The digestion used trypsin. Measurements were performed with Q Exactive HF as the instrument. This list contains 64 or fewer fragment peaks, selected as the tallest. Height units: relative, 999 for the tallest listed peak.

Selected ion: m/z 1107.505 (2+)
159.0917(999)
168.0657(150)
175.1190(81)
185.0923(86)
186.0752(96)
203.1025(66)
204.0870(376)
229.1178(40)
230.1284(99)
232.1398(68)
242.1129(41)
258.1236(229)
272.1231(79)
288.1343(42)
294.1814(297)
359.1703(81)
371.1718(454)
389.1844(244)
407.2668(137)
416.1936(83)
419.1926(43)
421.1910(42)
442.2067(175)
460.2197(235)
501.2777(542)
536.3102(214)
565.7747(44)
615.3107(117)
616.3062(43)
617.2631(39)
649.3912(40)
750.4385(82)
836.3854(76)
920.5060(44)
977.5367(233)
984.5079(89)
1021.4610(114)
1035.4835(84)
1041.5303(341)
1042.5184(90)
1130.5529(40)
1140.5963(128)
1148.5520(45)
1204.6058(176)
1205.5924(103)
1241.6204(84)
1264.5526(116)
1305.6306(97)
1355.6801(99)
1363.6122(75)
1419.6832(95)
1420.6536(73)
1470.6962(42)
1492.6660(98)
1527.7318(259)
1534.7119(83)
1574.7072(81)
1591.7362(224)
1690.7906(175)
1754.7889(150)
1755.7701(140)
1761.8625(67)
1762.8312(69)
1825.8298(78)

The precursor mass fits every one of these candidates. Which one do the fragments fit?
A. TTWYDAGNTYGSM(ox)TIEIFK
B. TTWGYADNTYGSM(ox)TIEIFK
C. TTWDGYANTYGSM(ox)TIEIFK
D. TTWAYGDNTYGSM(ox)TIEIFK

Choose D, TTWAYGDNTYGSM(ox)TIEIFK. Matched ions (b and y): 13 for A, 14 for B, 13 for C and 17 for D.

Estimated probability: 0.99
Marked peaks: {"y2": 294.1814, "y3": 407.2668, "y4": 536.3102, "y5": 649.3912, "y6": 750.4385, "y8": 984.5079, "y9": 1041.5303, "y10": 1204.6058, "y11": 1305.6306, "y12": 1419.6832, "y13": 1534.7119, "y14": 1591.7362, "y15": 1754.7889, "y16": 1825.8298, "b2": 203.1025, "b3": 389.1844, "b4": 460.2197, "y8-CH4SO": 920.5060, "y9-CH4SO": 977.5367, "y10-CH4SO": 1140.5963, "y12-CH4SO": 1355.6801, "y14-CH4SO": 1527.7318, "y14-NH3": 1574.7072, "y15-CH4SO": 1690.7906, "b2-H2O": 185.0923, "b3-H2O": 371.1718, "b4-H2O": 442.2067, "int(WA-CO)": 230.1284, "int(WA)": 258.1236, "int(TW)": 288.1343, "int(TWA)": 359.1703, "Imm-W": 159.0917}